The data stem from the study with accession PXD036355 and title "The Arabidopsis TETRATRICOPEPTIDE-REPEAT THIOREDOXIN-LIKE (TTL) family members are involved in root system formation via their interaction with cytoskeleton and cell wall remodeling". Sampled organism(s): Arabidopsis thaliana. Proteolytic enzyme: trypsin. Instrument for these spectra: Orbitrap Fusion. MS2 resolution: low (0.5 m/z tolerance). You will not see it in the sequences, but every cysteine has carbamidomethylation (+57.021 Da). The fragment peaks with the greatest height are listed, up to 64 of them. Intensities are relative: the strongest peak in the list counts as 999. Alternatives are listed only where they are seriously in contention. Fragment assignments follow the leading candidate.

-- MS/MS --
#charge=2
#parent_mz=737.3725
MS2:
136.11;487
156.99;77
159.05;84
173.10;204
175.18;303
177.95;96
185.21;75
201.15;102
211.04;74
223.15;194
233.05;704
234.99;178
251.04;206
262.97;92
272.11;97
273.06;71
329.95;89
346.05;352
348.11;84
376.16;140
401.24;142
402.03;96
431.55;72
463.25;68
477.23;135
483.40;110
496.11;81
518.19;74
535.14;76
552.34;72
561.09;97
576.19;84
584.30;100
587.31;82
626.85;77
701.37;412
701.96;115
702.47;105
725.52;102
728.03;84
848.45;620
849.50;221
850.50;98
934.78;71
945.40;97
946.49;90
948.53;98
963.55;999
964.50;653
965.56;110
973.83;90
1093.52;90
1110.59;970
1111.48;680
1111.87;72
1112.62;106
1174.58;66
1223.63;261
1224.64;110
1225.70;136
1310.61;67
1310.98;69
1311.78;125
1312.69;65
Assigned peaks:
mz,ion
175.18,y1
401.24,y3
587.31,y5
701.37,y6
848.45,y7
963.55,y8
1110.59,y9
1223.63,y10
1310.61,y11
251.04,b2
156.99,y1-18
945.40,y8-18
1093.52,y9-17
233.05,b2-18
346.05,b3-18
223.15,a2
849.50,y7 13C
964.50,y8 13C
1111.48,y9 13C
1224.64,y10 13C
ID: YSLFDFNGEILR - high, 99%
Formula: C69H100N16O20; Calculated mass: 1472.7300 Da; Error: +0.3 ppm; Share of listed intensity explained: 61%; Protein match: GDSL esterase/lipase At3g14220 (At3g14220, Q9LJP2); Organism: Arabidopsis thaliana; Precursor neutral mass: 1472.730 Da; Order not shown by the fragments: G8-E9